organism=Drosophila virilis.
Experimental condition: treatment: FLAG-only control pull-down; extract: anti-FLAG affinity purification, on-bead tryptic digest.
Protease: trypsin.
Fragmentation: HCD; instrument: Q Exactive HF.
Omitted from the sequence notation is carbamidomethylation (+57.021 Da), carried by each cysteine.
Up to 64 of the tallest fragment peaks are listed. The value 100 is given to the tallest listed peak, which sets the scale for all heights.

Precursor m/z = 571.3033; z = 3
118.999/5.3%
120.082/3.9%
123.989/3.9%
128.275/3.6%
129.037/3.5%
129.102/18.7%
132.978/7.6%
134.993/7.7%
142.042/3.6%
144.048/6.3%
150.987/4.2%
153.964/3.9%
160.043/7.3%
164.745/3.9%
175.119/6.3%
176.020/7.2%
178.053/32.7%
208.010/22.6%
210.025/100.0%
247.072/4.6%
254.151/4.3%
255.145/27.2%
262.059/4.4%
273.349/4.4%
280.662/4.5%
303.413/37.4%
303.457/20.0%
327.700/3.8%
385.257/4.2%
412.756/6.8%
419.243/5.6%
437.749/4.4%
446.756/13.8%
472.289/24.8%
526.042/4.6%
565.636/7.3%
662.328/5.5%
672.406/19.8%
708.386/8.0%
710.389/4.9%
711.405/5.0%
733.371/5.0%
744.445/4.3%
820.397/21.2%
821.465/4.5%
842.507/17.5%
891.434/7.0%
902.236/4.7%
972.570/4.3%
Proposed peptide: IYRPYKASAQDMLR
How sure: 0.90
Modifications: none; Share of listed intensity explained: 13%; Backbone bonds with an ion: 6 of 13; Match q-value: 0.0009; Protein match: Histone deacetylase (Dvir\GJ24563, B4LZC0); Protein's organism: Drosophila virilis; Measured neutral mass: 1710.888 Da; Order not fixed by the main ion series: I1-K6, Q10-D11, M12-L13
Peak assignments:
* 820.397 = y7
* 446.756 = b7^2
* 891.434 = y8
* 175.119 = y1
* 419.243 = y3
* 662.328 = y5
* 733.371 = y6
* 821.465 = b6
* 437.749 = b7-H2O^2